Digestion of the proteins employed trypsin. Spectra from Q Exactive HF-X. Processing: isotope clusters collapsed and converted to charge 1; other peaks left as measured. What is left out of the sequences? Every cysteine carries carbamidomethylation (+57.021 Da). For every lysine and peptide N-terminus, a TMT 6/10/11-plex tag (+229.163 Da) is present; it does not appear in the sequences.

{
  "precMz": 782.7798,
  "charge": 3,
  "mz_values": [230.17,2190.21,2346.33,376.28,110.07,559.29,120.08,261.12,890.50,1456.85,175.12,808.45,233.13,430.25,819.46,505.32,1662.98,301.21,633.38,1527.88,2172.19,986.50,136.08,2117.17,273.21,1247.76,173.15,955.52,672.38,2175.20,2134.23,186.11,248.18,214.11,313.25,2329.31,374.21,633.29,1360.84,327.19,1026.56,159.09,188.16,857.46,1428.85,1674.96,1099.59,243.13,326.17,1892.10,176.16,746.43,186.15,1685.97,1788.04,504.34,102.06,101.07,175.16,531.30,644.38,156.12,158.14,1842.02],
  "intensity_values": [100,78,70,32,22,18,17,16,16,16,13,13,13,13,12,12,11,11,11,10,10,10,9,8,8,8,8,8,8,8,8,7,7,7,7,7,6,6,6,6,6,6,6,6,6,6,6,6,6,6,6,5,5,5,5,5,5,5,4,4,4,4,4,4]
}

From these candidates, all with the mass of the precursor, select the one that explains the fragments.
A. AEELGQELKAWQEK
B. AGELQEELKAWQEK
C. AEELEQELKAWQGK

A, i.e. AEELGQELKAWQEK. Ion matches (b and y): 19 for A, 14 for B and 7 for C.

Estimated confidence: high, 99%
Peaks accounted for: imm(Q) 101.07, imm(E) 102.06, imm(W) 159.09, intact tag 230.17, a1 273.21, b1 301.21, y1 376.28, b2 430.25, y2 505.32, a3 531.30, b3 559.29, y3 633.38, a4 644.38, b4 672.38, y4 819.46, b6 857.46, y5 890.50, b7 986.50, b8 1099.59, y6 1247.76, y7 1360.84, a9 1428.85, b9 1456.85, b10 1527.88, y10 1674.96, y11 1788.04, b12 1842.02, parent 2346.33